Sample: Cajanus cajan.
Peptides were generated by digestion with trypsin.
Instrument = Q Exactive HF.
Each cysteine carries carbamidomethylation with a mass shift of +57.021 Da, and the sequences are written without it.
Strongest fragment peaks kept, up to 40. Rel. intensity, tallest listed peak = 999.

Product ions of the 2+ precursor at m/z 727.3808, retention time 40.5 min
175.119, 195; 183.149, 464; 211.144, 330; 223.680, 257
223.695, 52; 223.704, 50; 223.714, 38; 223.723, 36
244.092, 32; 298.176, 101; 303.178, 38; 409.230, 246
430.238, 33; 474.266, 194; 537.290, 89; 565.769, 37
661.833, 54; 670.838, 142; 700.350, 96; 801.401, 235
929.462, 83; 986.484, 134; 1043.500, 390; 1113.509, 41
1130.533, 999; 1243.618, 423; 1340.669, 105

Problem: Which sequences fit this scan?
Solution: IPLSGGQTYQPHR (confidence 0.99)

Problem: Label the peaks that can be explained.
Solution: y1 at 175.119; y3 at 409.230; y4 at 537.290; y5 at 700.350; y6 at 801.401; y7 at 929.462; y8 at 986.484; y9 at 1043.500; y10 at 1130.533; y10^2 at 565.769; y11 at 1243.618; y12 at 1340.669; y12^2 at 670.838; b2 at 211.144; y10-NH3 at 1113.509; y12-H2O^2 at 661.833; a2 at 183.149; int. PLS at 298.176

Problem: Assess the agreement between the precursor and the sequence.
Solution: m/z (calc) = 727.3810; error = -0.2 ppm.

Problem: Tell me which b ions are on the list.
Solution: b2.

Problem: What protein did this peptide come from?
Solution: Phospholipase D (KK1_003054, A0A151SPP5), residues 112 to 124.

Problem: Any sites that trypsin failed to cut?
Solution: The peptide contains none.